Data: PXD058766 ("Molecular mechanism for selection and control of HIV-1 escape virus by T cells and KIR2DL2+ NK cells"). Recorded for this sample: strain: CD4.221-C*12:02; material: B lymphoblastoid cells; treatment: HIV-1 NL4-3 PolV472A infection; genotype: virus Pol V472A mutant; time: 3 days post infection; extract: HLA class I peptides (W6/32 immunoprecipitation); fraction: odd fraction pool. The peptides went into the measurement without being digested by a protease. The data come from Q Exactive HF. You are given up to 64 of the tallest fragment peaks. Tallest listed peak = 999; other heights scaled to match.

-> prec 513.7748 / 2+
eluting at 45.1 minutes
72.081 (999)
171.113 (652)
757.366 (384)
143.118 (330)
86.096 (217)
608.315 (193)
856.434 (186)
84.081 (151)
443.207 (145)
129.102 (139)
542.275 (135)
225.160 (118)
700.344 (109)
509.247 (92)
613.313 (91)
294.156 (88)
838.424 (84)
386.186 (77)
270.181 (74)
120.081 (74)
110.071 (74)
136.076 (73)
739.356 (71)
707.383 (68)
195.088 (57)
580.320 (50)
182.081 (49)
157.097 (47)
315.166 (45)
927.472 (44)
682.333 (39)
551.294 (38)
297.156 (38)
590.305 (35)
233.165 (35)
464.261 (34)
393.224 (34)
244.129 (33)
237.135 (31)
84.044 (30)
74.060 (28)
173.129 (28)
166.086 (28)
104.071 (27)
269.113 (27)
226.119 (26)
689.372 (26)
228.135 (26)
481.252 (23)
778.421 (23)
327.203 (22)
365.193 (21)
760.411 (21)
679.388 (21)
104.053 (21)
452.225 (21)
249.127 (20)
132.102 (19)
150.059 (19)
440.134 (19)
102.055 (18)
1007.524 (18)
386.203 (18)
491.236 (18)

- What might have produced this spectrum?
  VAVGSAVGHVM [99%]

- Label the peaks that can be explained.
  72.081 imm. V, 171.113 b(2), 757.366 y(8), 143.118 a(2), 856.434 y(9), 443.207 y(4), 129.102 int(VG-CO), 542.275 y(5), 700.344 y(7), 613.313 y(6), 294.156 int(VGH), 838.424 y(9)-H2O, 386.186 y(3), 270.181 b(3), 110.071 imm. H, 739.356 y(8)-H2O, 195.088 int(GH), 157.097 int(VG), 315.166 int(AVGS), 927.472 y(10), 682.333 y(7)-H2O, 393.224 int(VGHV), 244.129 int(VGS), 237.135 int(HV), 226.119 int(VGS-H2O), 228.135 int(AVG), 778.421 b(9), 327.203 b(4), 365.193 int(AVGH), 760.411 b(9)-H2O, 104.053 imm. M, 249.127 y(2), 150.059 y(1)

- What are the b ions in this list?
  b2, b3, b4 and b9.

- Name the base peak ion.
  The ion imm. V accounts for m/z 72.081: the immonium ion of valine.

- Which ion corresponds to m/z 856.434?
  Identity of m/z 856.434: y(9) - the last 9 residues (VGSAVGHVM), charge 1+.

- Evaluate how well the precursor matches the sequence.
  The calculated m/z comes out at 513.7737, for an error of +2.2 ppm.